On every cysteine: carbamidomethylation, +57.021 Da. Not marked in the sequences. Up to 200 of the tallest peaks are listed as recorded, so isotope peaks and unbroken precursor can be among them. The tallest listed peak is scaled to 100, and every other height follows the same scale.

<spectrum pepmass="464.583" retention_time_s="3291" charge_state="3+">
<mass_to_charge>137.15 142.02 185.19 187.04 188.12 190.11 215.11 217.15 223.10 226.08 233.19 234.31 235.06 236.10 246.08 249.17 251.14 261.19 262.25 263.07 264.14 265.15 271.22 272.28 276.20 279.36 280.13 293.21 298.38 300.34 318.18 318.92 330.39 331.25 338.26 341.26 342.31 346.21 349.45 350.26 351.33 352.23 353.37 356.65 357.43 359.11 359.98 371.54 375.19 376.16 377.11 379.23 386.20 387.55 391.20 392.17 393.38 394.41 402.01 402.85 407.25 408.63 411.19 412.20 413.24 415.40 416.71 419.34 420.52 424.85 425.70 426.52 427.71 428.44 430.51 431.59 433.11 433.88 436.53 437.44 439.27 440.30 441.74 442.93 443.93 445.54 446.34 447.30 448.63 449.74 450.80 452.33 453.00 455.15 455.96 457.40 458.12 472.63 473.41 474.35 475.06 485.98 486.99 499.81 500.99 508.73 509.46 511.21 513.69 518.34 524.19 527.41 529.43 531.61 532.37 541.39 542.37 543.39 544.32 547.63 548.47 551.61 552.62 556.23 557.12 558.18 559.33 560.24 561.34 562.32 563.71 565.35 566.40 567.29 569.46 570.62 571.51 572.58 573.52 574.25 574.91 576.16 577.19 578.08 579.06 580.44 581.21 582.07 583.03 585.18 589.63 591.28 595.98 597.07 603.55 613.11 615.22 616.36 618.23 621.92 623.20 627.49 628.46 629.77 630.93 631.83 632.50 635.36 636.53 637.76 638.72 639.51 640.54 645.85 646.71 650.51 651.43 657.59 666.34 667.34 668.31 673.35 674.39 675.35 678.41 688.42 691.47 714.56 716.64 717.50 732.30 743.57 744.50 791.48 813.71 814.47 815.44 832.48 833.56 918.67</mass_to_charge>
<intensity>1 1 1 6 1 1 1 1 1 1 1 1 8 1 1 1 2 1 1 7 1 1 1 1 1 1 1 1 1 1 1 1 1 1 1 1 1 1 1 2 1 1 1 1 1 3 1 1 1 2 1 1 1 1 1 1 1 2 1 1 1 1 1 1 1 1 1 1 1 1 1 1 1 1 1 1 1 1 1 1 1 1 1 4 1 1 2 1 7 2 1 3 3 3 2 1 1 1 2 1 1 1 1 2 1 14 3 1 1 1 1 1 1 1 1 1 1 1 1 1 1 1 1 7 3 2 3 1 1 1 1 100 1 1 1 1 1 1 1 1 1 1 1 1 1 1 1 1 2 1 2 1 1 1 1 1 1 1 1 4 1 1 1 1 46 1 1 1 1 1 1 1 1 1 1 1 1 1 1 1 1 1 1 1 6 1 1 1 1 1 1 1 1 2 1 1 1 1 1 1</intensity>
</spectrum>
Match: MMIALDGTPNK[Label:13C(6)15N(2)]GK[Label:13C(6)15N(2)]
Assignment confidence: confident
Share of listed intensity explained: 54%
Bonds covered: 4 of 12
Protein match: Enolase (eno, A6QF85)
Organism: Staphylococcus aureus
Precursor neutral mass: 1390.727 Da
Peak labels:
235.06: a2
263.07: b2
350.26: y7-H2O(2+)
499.81: y10-H2O(2+)
508.73: y10(2+)
559.33: y5
560.24: y5 13C
565.35: y11(2+)
621.92: y12-H2O(2+)
630.93: y12(2+)

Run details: The sample originates from Staphylococcus aureus subsp. aureus str. Newman. Proteolysis was carried out with trypsin. Dissociation method: CID. Fragments were measured at unit resolution, so match them within 0.5 m/z.